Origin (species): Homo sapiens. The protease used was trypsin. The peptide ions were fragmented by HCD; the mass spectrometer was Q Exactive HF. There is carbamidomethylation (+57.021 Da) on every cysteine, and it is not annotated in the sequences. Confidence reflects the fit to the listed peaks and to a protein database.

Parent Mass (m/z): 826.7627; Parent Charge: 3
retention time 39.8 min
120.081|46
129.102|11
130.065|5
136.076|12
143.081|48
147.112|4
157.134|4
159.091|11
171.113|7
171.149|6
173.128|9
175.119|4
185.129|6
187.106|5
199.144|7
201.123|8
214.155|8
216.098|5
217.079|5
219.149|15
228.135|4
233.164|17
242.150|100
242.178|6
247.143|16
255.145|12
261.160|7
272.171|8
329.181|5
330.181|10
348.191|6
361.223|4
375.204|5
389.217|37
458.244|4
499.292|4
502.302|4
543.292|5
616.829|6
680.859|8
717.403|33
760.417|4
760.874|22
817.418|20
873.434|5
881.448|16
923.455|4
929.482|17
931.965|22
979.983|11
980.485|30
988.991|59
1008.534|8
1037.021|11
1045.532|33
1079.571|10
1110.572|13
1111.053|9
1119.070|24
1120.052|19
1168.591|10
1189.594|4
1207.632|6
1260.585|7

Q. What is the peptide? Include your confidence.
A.
  (carb)-VVFLNTQLCQFRPDAFGGLPR, 0.85

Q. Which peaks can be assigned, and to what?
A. 120.081: imm F, 143.081: b1, 171.113: internal GL, 175.119: y1, 214.155: a2, 216.098: internal NT, 219.149: internal VF-CO, 228.135: internal LN, 233.164: internal FL-CO, 242.150: b2, 247.143: internal VF, 255.145: y2-NH3, 261.160: internal FL, 272.171: y2, 329.181: internal LNT, 361.223: a3, 375.204: internal FLN, 389.217: b3, 499.292: y5, 502.302: b4, 543.292: y10++, 616.829: y11++, 680.859: y12++, 760.874: y13++, 817.418: y14++, 881.448: b14++, 923.455: y16-NH3++, 929.482: y9, 931.965: y16++, 979.983: y17-H2O++, 980.485: y17-NH3++, 988.991: y17++, 1037.021: y18-NH3++, 1045.532: y18++, 1119.070: y19++, 1168.591: y20++

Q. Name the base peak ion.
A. The peak at m/z 242.150 comes from b2, that is, the first 2 residues (VV), charge 1+.

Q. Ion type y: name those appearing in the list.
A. y1, y2, y5, y9, y10, y11, y12, y13, y14, y16, y17, y18, y19 and y20.

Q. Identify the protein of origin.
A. Carboxypeptidase N subunit 2 (CPN2, P22792), residues 78 to 98.

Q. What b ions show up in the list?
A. b1, b2, b3, b4 and b14.